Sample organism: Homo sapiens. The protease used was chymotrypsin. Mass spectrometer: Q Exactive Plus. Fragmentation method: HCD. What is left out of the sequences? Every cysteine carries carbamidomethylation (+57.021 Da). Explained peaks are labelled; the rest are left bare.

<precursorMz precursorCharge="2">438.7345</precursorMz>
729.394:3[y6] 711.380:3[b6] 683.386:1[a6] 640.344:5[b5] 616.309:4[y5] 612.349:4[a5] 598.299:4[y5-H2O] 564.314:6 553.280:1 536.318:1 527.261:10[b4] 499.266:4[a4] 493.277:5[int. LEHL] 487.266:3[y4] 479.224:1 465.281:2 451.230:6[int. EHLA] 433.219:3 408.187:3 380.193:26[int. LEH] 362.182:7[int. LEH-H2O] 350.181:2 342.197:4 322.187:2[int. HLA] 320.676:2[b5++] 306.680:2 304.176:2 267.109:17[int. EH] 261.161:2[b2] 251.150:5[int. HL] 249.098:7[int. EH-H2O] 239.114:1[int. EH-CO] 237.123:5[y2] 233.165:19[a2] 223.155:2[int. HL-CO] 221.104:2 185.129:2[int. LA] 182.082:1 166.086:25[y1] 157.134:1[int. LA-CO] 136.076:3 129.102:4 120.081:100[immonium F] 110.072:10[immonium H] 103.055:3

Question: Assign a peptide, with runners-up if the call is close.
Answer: FLEHLAF (confidence 99%)